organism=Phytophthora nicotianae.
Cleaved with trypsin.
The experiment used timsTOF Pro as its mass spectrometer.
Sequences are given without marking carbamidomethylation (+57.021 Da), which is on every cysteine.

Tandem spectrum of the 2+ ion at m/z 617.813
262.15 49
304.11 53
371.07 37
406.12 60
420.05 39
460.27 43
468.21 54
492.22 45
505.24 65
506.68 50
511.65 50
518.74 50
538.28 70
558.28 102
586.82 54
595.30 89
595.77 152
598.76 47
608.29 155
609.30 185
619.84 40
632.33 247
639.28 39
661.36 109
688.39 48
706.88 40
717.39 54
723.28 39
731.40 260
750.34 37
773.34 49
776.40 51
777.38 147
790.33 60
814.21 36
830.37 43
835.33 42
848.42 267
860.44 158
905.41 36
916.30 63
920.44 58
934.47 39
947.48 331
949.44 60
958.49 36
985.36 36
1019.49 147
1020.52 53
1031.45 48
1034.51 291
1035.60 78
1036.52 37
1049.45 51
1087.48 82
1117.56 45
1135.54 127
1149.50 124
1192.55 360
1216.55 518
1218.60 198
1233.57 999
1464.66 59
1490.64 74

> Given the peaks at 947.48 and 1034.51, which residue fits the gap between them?
Gap of 87.03 observed, consistent with residue mass 87.03 for serine (S).

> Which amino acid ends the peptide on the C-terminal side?
It is lysine (K).

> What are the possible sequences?
VTSSEVN(+0.98)GDVVK (probable, 95%)

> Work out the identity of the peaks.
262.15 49 ?
304.11 53 ?
371.07 37 ?
406.12 60 ?
420.05 39 ?
460.27 43 y4
468.21 54 ?
492.22 45 ?
505.24 65 ?
506.68 50 ?
511.65 50 ?
518.74 50 ?
538.28 70 ?
558.28 102 ?
586.82 54 ?
595.30 89 ?
595.77 152 ?
598.76 47 ?
608.29 155 ?
609.30 185 parent-NH3++
619.84 40 ?
632.33 247 y6
639.28 39 ?
661.36 109 ?
688.39 48 ?
706.88 40 ?
717.39 54 ?
723.28 39 ?
731.40 260 y7
750.34 37 ?
773.34 49 ?
776.40 51 ?
777.38 147 ?
790.33 60 ?
814.21 36 ?
830.37 43 ?
835.33 42 ?
848.42 267 ?
860.44 158 y8
905.41 36 ?
916.30 63 ?
920.44 58 ?
934.47 39 ?
947.48 331 y9
949.44 60 ?
958.49 36 ?
985.36 36 ?
1019.49 147 ?
1020.52 53 ?
1031.45 48 ?
1034.51 291 y10
1035.60 78 ?
1036.52 37 ?
1049.45 51 ?
1087.48 82 ?
1117.56 45 ?
1135.54 127 y11
1149.50 124 ?
1192.55 360 ?
1216.55 518 ?
1218.60 198 ?
1233.57 999 ?
1464.66 59 ?
1490.64 74 ?

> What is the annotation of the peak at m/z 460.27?
That peak, m/z 460.27, is y4: the last 4 residues (DVVK), charge 1+.

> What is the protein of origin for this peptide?
Dihydrolipoyl dehydrogenase (L917_10500, W2L0G4), residues 286 to 297; it is shared, with other genes numbering 3.

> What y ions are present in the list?
y4, y6, y7, y8, y9, y10 and y11.